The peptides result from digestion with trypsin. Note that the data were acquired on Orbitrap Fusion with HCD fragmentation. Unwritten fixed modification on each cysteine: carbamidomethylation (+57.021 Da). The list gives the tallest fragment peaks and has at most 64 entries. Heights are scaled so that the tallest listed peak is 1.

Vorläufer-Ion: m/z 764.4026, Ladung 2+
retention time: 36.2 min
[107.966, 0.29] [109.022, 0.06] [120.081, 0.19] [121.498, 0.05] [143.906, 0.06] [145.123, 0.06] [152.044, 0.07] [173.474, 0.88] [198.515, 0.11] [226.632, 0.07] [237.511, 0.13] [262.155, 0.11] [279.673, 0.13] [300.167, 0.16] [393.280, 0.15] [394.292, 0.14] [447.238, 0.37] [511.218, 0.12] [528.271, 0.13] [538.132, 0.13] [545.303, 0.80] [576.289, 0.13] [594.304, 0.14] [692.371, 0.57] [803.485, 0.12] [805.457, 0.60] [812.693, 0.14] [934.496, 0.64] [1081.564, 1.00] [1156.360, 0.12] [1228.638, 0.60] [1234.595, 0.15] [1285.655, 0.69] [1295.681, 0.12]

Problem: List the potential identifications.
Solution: {"K(+114.04)GFFELFPSVSR": 0.99}

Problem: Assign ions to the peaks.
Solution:
262.155 → y2+ +SR
545.303 → y5+ +PSV
692.371 → y6+ +F
805.457 → y7+ +L
934.496 → y8+ +E
1081.564 → y9+ +F
1228.638 → y10+ +F
1285.655 → y11+ +G
300.167 → b2+ +K(+114.04)G
447.238 → b3+ +F
594.304 → b4+ +F
528.271 → y5-NH3+
576.289 → b4-H2O+
120.081 → Imm-F